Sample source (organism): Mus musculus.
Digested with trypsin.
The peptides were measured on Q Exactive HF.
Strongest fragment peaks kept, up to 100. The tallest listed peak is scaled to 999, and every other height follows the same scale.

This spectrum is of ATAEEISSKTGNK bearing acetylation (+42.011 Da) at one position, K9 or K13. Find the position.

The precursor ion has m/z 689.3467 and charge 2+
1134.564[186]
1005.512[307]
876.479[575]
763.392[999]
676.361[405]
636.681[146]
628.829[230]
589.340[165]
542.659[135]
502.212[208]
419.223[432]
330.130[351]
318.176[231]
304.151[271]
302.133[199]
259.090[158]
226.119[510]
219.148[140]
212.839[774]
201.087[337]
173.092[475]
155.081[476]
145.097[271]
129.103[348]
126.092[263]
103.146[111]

The modification resides on K9; written in full, ATAEEISSK[Acetyl]TGNK. Compatible with y3 at 318.176 and y4 at 419.223: K9. Not compatible: K13.

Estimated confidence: 99%
Fragment ions: y3 (318.176) | y4 (419.223) | y6 (676.361) | y7 (763.392) | y8 (876.479) | y9 (1005.512) | y10 (1134.564) | b2 (173.092) | b5 (502.212) | y1-H2O (129.103) | b2-H2O (155.081) | b3-H2O (226.119) | a2 (145.097) | int(AE) (201.087) | int(EE) (259.090) | int(TAE) (302.133) | int(AEE) (330.130) | immonium K(ac)-NH3 (126.092)